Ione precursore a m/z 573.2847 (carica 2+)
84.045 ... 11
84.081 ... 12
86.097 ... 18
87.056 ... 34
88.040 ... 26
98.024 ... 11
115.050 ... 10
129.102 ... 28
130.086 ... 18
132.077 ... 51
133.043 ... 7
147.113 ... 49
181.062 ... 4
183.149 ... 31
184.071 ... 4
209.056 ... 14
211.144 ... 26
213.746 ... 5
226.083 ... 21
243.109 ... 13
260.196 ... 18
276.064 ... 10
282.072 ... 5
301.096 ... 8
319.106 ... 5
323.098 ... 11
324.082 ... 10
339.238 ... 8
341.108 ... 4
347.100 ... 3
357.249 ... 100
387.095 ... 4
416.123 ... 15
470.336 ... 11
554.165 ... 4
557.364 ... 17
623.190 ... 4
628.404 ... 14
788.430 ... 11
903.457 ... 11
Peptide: NQDC[Carbamidomethyl]ASLPLK
Match probability: 99%
Lower-ranked matches: nothing close
Modified residues: carbamidomethylation on C4
Molecular formula: C47H80N14O17S
Calculated monoisotopic mass: 1144.5547 Da
Mass error: +0.2 ppm
Share of listed intensity explained: 77%
Bond coverage: 8 of 9
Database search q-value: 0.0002
Source protein: L-erythro-3-methylmalyl-CoA dehydratase (SAMN04488557_3282, A0A1I7NSM9)
Location: 321-330
Peak assignments:
imm(Q-NH3)	84.045
imm(K-NH3)	84.081
imm(L/I)	86.097
a1	87.056
imm(D)	88.040
y1-H2O	129.102
y1-NH3	130.086
imm(C(cam))	133.043
y1	147.113
internal LP-CO	183.149
internal LP	211.144
b2-NH3	226.083
b2	243.109
y2	260.196
internal DC[Carbamidomethyl]	276.064
internal C[Carbamidomethyl]AS-H2O	301.096
internal C[Carbamidomethyl]AS	319.106
y3-H2O	339.238
b3-NH3	341.108
internal DC[Carbamidomethyl]A	347.100
y3	357.249
y4	470.336
y5	557.364
y6	628.404
y7	788.430
y8	903.457

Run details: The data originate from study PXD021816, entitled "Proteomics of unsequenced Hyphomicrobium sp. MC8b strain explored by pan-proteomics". Taxon: Hyphomicrobium sp. MC8b. The sample: strain: MC8b; material: cells; medium: mineral minimal medium; time: exponential phase; genome: PRJEB40967. The peptides result from digestion with trypsin. These spectra were measured on Q Exactive HF.